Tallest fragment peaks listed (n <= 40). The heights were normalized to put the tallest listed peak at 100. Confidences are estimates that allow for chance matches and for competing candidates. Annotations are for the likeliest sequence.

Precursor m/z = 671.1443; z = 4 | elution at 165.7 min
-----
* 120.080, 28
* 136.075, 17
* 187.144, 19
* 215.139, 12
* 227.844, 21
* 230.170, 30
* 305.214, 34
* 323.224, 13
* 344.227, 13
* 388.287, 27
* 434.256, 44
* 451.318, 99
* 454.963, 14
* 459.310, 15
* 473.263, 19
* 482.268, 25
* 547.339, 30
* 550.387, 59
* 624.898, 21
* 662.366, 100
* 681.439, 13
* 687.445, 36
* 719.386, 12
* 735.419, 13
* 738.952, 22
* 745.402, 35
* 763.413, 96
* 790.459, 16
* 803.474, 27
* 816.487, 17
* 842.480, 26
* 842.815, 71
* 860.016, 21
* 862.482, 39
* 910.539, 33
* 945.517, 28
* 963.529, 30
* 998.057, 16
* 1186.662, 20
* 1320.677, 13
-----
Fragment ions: 451.318 -> y1, 550.387 -> y2, 687.445 -> y3, 344.227 -> y3²⁺, 816.487 -> y4, 624.898 -> y5²⁺, 681.439 -> y6²⁺, 738.952 -> y7²⁺, 803.474 -> y8²⁺, 860.016 -> y9²⁺, 910.539 -> y10²⁺, 434.256 -> b1, 547.339 -> b2, 662.366 -> b3, 763.413 -> b4, 862.482 -> b5, 963.529 -> b6, 1320.677 -> b9, 998.057 -> b12²⁺, 745.402 -> b4-H2O, 945.517 -> b6-H2O, 735.419 -> a4, 187.144 -> int TL-CO, 215.139 -> int TL, 790.459 -> int EDIK(tmtpro), 305.214 -> whole tag
Peptide: (tmtpro)-ELDTVTLEDIK(tmtpro)EHVK(tmtpro)
P(correct): 99%
Lower-ranked matches: none in contention
Formula: C101[13C]21H204N22[15N]6O37 | Theoretical neutral mass: 2680.5469 Da | Share of listed intensity explained: 72% | Protein match: 26S proteasome non-ATPase regulatory subunit 3 (PSMD3, O43242) | Location: 66-80 | Organism: Homo sapiens

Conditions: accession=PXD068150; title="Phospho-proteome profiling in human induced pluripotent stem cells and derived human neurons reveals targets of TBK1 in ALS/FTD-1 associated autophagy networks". Organism(s): Homo sapiens. Sample details: method: TMTpro 18-plex, Orbitrap HCD MS2. The digest was prepared with trypsin. The fragments were produced by HCD.